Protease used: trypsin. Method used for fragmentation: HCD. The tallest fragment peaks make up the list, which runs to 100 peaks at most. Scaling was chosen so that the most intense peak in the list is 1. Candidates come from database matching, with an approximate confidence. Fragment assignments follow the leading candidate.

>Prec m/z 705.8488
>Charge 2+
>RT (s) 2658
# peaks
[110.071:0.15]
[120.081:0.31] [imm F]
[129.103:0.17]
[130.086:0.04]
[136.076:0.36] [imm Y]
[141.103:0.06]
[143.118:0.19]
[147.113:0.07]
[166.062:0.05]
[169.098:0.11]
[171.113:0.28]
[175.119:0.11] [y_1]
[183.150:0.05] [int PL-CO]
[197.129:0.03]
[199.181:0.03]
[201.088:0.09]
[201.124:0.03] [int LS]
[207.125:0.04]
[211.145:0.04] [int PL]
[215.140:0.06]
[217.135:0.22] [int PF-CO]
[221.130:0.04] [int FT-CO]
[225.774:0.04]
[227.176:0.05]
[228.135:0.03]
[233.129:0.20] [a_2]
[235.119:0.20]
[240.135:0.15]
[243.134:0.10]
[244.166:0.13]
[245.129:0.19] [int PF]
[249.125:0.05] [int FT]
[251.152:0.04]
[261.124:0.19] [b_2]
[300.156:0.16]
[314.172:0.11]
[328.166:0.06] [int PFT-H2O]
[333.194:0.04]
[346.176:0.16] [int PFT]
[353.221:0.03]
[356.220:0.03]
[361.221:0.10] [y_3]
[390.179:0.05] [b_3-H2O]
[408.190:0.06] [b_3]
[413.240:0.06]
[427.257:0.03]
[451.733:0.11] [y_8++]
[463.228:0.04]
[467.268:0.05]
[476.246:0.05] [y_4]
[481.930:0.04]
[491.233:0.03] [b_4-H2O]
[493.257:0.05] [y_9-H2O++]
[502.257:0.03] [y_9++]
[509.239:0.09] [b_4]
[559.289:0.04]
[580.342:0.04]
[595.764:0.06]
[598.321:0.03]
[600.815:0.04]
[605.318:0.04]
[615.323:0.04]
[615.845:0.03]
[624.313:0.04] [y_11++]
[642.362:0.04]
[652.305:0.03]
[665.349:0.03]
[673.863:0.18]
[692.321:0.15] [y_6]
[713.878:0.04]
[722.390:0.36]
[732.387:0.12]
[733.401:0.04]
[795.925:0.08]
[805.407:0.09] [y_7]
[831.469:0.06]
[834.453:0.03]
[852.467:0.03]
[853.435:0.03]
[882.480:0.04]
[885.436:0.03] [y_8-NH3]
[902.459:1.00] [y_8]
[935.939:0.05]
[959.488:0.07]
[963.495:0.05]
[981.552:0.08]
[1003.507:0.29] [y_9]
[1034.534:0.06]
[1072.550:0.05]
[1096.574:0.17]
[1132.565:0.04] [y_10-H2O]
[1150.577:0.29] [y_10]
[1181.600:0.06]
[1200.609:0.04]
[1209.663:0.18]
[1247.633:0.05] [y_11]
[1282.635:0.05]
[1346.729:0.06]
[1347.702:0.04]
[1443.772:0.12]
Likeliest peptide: YPFTPLSEDVSR, probability 0.99
Chemical formula: C64H95N15O21
Theoretical neutral mass: 1409.6827 Da
Precursor mass error: +0.2 ppm
Explained intensity: 47%
Cleavages seen: 9 of 11
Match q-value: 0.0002